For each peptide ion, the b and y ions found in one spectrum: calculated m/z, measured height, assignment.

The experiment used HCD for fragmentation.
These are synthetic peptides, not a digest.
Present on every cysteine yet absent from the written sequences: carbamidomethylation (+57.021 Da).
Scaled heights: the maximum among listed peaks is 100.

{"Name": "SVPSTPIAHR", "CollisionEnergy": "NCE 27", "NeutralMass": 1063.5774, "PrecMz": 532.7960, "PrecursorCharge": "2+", "peak_mz": [187.108, 347.703, 439.746, 593.352, 694.399, 781.432, 878.484], "rel_int": [5, 3, 100, 14, 3, 4, 15], "ann": ["b2", "y6^2+", "y8^2+", "y5", "y6", "y7", "y8"]}

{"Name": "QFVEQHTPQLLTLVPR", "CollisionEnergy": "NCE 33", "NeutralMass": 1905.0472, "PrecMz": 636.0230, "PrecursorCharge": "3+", "peak_mz": [175.119, 272.172, 276.134, 293.190, 371.240, 375.203, 484.235, 484.324, 504.245, 518.829, 548.265, 569.353, 585.372, 637.883, 698.456, 766.433, 769.363, 811.540, 815.967, 870.410, 889.502, 939.599, 967.463, 1036.651, 1095.522, 1137.699, 1274.758], "rel_int": [8, 23, 11, 2, 23, 5, 5, 37, 2, 19, 5, 2, 100, 4, 57, 3, 2, 30, 8, 2, 2, 7, 2, 47, 1, 8, 1], "ann": ["y1", "y2", "b2", "y5^2+", "y3", "b3", "b8^2+", "y4", "b4", "y9^2+", "b9^2+", "y10^2+", "y5", "y11^2+", "y6", "y13^2+", "b6", "y7", "y14^2+", "b7", "y15^2+", "y8", "b8", "y9", "b9", "y10", "y11"]}

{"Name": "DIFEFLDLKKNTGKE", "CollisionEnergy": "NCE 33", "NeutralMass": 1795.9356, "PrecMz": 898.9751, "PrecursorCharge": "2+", "peak_mz": [148.060, 229.118, 276.155, 333.177, 376.187, 434.225, 505.229, 548.267, 573.330, 646.864, 652.298, 676.362, 711.385, 765.382, 784.920, 804.457, 825.448, 841.462, 880.409, 917.541, 1032.568, 1145.652, 1292.721, 1421.763, 1568.832], "rel_int": [7, 87, 26, 18, 100, 22, 83, 28, 20, 41, 38, 52, 48, 14, 65, 40, 56, 15, 12, 53, 79, 55, 49, 33, 8], "ann": ["y1", "b2", "y2", "y3", "b3", "y4", "b4", "y5", "y10^2+", "y11^2+", "b5", "y6", "y12^2+", "b6", "y13^2+", "y7", "b14^2+", "y14^2+", "b7", "y8", "y9", "y10", "y11", "y12", "y13"]}

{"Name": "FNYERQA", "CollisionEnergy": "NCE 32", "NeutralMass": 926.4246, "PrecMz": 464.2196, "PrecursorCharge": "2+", "peak_mz": [262.119, 333.664, 355.666, 374.215, 425.182, 503.257, 666.321, 710.326, 780.363], "rel_int": [23, 1, 1, 21, 2, 33, 100, 4, 60], "ann": ["b2", "y5^2+", "b5^2+", "y3", "b3", "y4", "y5", "b5", "y6"]}

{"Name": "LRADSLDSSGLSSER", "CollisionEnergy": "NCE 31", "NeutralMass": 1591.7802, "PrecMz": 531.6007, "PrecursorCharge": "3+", "peak_mz": [175.119, 270.192, 296.158, 304.162, 328.690, 368.185, 386.203, 391.194, 411.701, 429.719, 456.257, 478.226, 501.746, 543.289, 591.310, 648.331, 656.373, 735.363, 740.355, 771.400, 822.395, 858.432, 937.422, 945.464, 1002.485], "rel_int": [10, 2, 2, 3, 2, 3, 11, 20, 2, 5, 8, 100, 1, 32, 26, 71, 28, 29, 1, 42, 15, 10, 10, 4, 29], "ann": ["y1", "b2", "y5^2+", "y2", "b6^2+", "y7^2+", "b7^2+", "y3", "y8^2+", "b8^2+", "b4", "y4", "b10^2+", "b5", "y5", "y6", "b6", "y7", "y14^2+", "b7", "y8", "b8", "y9", "b9", "b10"]}

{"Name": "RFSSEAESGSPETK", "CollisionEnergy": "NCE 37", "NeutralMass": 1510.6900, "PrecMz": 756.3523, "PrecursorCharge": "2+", "peak_mz": [147.113, 248.160, 304.177, 377.203, 391.209, 404.185, 447.701, 474.256, 478.241, 519.728, 561.288, 607.283, 618.309, 632.776, 678.321, 705.341, 807.363, 834.384, 894.395, 905.421, 951.417, 1038.449, 1135.501, 1264.544, 1365.592], "rel_int": [31, 100, 3, 6, 3, 4, 4, 68, 3, 3, 7, 23, 6, 1, 18, 11, 45, 3, 13, 4, 32, 100, 3, 46, 8], "ann": ["y1", "y2", "b2", "y3", "b3", "b7^2+", "b8^2+", "y4", "b4", "b10^2+", "y5", "b5", "y6", "b12^2+", "b6", "y7", "b7", "y8", "b8", "y9", "b9", "b10", "b11", "b12", "b13"]}

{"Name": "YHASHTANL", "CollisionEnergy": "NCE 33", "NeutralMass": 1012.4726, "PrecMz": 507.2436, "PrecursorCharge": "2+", "peak_mz": [132.102, 246.145, 298.632, 301.130, 317.182, 349.156, 372.167, 384.675, 418.230, 425.712, 441.696, 459.199, 555.289, 596.258, 642.321, 697.305, 713.358, 768.342, 850.417, 882.385], "rel_int": [8, 28, 15, 100, 3, 38, 13, 18, 3, 25, 33, 8, 7, 13, 6, 11, 29, 12, 4, 8], "ann": ["y1", "y2", "b5^2+", "b2", "y3", "b6^2+", "b3", "b7^2+", "y4", "y8^2+", "b8^2+", "b4", "y5", "b5", "y6", "b6", "y7", "b7", "y8", "b8"]}

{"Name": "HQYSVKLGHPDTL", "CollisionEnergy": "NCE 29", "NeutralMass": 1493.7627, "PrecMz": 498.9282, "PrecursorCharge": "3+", "peak_mz": [132.102, 233.150, 266.125, 348.177, 428.737, 429.188, 440.748, 445.229, 457.248, 516.220, 525.778, 615.289, 631.817, 639.310, 679.359, 682.341, 743.383, 752.394, 880.489, 913.489], "rel_int": [38, 33, 45, 3, 11, 11, 9, 56, 5, 20, 100, 20, 30, 13, 4, 27, 5, 24, 8, 7], "ann": ["y1", "y2", "b2", "y3", "b7^2+", "b3", "y8^2+", "y4", "b8^2+", "b4", "b9^2+", "b5", "b11^2+", "y6", "y12^2+", "b12^2+", "b6", "y7", "y8", "b8"]}

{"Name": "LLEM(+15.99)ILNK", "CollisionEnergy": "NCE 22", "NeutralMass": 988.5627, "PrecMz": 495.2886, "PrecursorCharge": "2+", "peak_mz": [147.113, 227.175, 261.156, 356.218, 374.240, 382.205, 438.747, 487.324, 503.253, 616.337, 634.359, 729.422, 763.402, 843.464, 876.486], "rel_int": [6, 42, 16, 4, 7, 7, 11, 4, 5, 8, 12, 7, 100, 3, 18], "ann": ["y1", "b2", "y2", "b3", "y3", "y6^2+", "y7^2+", "y4", "b4", "b5", "y5", "b6", "y6", "b7", "y7"]}

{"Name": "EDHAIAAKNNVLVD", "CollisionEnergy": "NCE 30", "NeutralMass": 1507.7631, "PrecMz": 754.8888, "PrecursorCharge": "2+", "peak_mz": [233.113, 346.197, 382.136, 453.173, 532.760, 559.309, 566.257, 582.294, 632.854, 637.294, 638.836, 688.370, 708.331, 872.484, 943.521, 950.469, 1056.605, 1163.580], "rel_int": [33, 15, 87, 100, 15, 23, 77, 62, 23, 62, 67, 36, 54, 21, 44, 13, 15, 18], "ann": ["y2", "y3", "b3", "b4", "b10^2+", "y5", "b5", "b11^2+", "y12^2+", "b6", "b12^2+", "b13^2+", "b7", "y8", "y9", "b9", "y10", "b11"]}

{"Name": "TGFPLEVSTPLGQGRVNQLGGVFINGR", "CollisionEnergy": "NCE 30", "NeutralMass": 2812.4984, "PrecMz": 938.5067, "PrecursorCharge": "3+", "peak_mz": [159.076, 175.119, 306.145, 346.183, 403.198, 516.282, 606.336, 645.324, 743.916, 744.393, 762.426, 807.945, 819.447, 820.444, 836.456, 941.524, 992.048, 1026.547, 1035.564, 1085.098, 1149.619, 1206.161, 1254.688], "rel_int": [5, 8, 10, 1, 7, 4, 2, 11, 8, 13, 1, 2, 10, 3, 10, 100, 32, 5, 99, 58, 49, 20, 42], "ann": ["b2", "y1", "b3", "y3", "b4", "b5", "y5", "b6", "y14^2+", "b7", "y7", "y15^2+", "y8", "b16^2+", "y16^2+", "y18^2+", "y19^2+", "b20^2+", "y20^2+", "y21^2+", "y22^2+", "y23^2+", "y24^2+"]}

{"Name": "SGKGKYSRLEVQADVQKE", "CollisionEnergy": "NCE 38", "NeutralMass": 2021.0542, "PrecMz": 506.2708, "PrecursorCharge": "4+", "peak_mz": [145.061, 148.060, 229.640, 252.145, 273.156, 276.155, 311.171, 326.522, 330.177, 369.537, 402.559, 404.214, 432.738, 445.246, 458.272, 489.280, 503.282, 553.801, 603.336, 618.309, 621.336, 667.365, 689.346, 702.883, 708.367, 760.397, 817.405, 864.469, 1045.516, 1106.595, 1205.664], "rel_int": [9, 18, 2, 5, 13, 96, 4, 2, 19, 26, 9, 23, 12, 6, 11, 8, 16, 100, 43, 16, 5, 15, 12, 3, 1, 7, 1, 1, 2, 8, 2], "ann": ["b2", "y1", "b5^2+", "y4^2+", "b3", "y2", "b6^2+", "b9^3+", "b4", "b10^3+", "b11^3+", "y3", "b8^2+", "b12^3+", "b5", "b9^2+", "y4", "b10^2+", "b11^2+", "y5", "b6", "b12^2+", "y6", "b13^2+", "b7", "b14^2+", "y7", "b8", "y9", "b10", "b11"]}

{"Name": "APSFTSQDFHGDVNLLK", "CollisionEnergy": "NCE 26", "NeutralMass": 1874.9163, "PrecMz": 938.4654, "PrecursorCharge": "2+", "peak_mz": [586.392, 591.277, 752.329, 758.441, 808.871, 810.904, 834.363, 854.420, 865.413, 895.500, 902.947, 1042.568, 1118.490, 1157.595, 1290.539, 1372.686, 1473.733], "rel_int": [50, 50, 75, 50, 75, 50, 25, 75, 50, 50, 100, 50, 25, 50, 50, 50, 50], "ann": ["y5", "b6", "b14^2+", "y7", "b15^2+", "y14^2+", "b8", "y15^2+", "b16^2+", "y8", "y16^2+", "y9", "b10", "y10", "b12", "y12", "y13"]}

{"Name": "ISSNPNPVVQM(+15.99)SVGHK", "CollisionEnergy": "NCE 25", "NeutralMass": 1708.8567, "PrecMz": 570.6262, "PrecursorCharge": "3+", "peak_mz": [147.113, 201.123, 341.193, 401.697, 402.198, 451.232, 527.294, 549.292, 606.314, 613.294, 654.840, 674.329, 710.347, 711.862, 755.378, 782.383, 798.894, 802.388, 809.415, 901.456, 1000.524, 1097.577, 1308.673], "rel_int": [7, 28, 2, 2, 7, 3, 2, 19, 5, 6, 100, 5, 2, 16, 63, 1, 64, 9, 3, 13, 1, 11, 1], "ann": ["y1", "b2", "y3", "y7^2+", "b4", "y8^2+", "y5", "y10^2+", "y11^2+", "b6", "y12^2+", "y6", "b7", "y13^2+", "y14^2+", "b15^2+", "y15^2+", "y7", "b8", "y8", "y9", "y10", "y12"]}